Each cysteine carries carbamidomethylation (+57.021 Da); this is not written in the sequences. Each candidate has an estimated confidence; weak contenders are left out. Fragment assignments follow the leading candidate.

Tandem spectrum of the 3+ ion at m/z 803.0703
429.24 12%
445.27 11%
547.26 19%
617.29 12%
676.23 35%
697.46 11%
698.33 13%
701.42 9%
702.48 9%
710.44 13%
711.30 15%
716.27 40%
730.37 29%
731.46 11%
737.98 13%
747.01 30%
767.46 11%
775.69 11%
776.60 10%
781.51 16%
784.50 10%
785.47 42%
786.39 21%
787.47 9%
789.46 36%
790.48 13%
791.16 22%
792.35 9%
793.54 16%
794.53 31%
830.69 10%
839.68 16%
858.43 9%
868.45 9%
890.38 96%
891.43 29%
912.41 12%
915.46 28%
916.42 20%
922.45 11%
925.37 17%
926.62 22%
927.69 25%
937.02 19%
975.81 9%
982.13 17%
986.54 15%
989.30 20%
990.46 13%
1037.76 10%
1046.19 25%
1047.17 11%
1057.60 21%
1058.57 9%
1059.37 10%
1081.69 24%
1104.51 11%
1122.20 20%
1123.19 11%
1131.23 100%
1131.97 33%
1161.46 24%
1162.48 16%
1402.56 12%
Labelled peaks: b24²⁺ at 1131.23; b14²⁺ at 676.23; b16²⁺ at 747.01; y7 at 730.37; y9 at 915.46; b22²⁺ at 1046.19; b23²⁺ at 1081.69; y11 at 1057.60; y9 13C at 916.42; b24-H2O²⁺ at 1122.20; b21²⁺ at 982.13; b20²⁺ at 925.37; b18²⁺ at 839.68; b15²⁺ at 711.30; y10 at 986.54; b16-H2O²⁺ at 737.98; b17²⁺ at 775.69; y7 13C at 731.46; y4 at 445.27; y8 at 858.43; y11 13C at 1058.57
Peptide matches: {"GMPGHSEGAVSIVQAAGQGDLQAVK": 0.99}
Formula: C101H167N31O35S
Monoisotopic mass: 2406.1962 Da
Error: -2.9 ppm
Share of listed intensity explained: 38%
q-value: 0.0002

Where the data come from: Organism: Magallana gigas. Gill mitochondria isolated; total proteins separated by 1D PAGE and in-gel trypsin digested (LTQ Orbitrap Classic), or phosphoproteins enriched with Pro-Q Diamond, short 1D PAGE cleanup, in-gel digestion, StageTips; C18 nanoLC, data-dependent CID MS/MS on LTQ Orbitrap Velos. Digestion enzyme: trypsin. Fragment m/z values are accurate only to about 0.5.